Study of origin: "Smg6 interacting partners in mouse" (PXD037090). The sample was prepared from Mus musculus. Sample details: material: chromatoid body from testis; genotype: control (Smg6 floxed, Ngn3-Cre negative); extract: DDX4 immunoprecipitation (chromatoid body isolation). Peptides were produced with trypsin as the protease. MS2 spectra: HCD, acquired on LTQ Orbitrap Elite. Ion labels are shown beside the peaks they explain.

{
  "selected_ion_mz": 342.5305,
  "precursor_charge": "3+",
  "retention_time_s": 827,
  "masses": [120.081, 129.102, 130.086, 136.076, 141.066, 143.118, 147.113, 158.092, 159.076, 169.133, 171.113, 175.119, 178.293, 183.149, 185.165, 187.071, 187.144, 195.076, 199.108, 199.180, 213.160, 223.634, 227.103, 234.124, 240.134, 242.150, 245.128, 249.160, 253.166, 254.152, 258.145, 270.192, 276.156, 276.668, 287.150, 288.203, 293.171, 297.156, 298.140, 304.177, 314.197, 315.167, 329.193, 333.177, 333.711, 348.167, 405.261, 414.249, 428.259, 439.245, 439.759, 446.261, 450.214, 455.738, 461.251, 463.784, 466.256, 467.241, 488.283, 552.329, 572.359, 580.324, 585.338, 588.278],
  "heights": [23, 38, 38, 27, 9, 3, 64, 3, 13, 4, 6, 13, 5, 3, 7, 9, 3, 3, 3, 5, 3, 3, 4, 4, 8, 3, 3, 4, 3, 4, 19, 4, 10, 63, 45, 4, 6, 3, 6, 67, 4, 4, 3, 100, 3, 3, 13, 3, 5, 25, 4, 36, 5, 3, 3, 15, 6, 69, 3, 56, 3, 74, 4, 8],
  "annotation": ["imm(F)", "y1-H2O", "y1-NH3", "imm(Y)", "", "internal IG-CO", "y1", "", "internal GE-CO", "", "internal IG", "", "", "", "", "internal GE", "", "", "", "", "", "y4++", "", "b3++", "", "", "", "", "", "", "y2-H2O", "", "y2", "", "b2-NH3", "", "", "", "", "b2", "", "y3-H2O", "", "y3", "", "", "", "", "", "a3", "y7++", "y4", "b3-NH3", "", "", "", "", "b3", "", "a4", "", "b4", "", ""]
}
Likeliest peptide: FRYLIGEK (99%)
Modifications: none; Molecular formula: C49H76N12O12; Theoretical neutral mass: 1024.5706 Da; Precursor mass error: -0.9 ppm; Share of listed intensity explained: 74%; Bond coverage: 7 of 7; Source protein: L-lactate dehydrogenase C chain (Ldhc, P00342); Species: Mus musculus; Measured neutral mass: 1024.570 Da